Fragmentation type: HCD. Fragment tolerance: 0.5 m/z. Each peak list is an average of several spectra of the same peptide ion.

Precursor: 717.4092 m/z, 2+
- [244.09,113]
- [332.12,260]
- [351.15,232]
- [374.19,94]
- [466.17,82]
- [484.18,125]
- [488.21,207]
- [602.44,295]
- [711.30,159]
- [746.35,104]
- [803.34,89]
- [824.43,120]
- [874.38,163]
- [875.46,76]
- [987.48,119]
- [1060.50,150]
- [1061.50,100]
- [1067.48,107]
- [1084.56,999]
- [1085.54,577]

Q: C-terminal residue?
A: K (lysine).

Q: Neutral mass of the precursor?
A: 1432.804 Da [(m/z − 1.00728) × 2].

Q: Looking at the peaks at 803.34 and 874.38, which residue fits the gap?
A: The spacing of 71.04 matches alanine (A), whose residue mass is 71.04.

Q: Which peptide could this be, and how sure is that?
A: VLHPIADSININK - very high, 99%

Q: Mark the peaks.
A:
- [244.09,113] y2-NH3
- [332.12,260] b3-H2O
- [351.15,232] ?
- [374.19,94] y3
- [466.17,82] ?
- [484.18,125] ?
- [488.21,207] y4
- [602.44,295] y11-H2O(2+)
- [711.30,159] ?
- [746.35,104] b7
- [803.34,89] y7
- [824.43,120] ?
- [874.38,163] y8
- [875.46,76] y8 13C
- [987.48,119] y9
- [1060.50,150] b10
- [1061.50,100] b10 13C
- [1067.48,107] y10-NH3
- [1084.56,999] y10
- [1085.54,577] y10 13C

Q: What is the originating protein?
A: Chorismate mutase 1, chloroplastic (CM1, B4FNK8), residues 156 to 168.

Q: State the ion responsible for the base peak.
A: m/z: 1084.56 | Ion: y10 | Description: the last 10 residues (PIADSININK), charge 1+

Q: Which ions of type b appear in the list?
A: b7 and b10.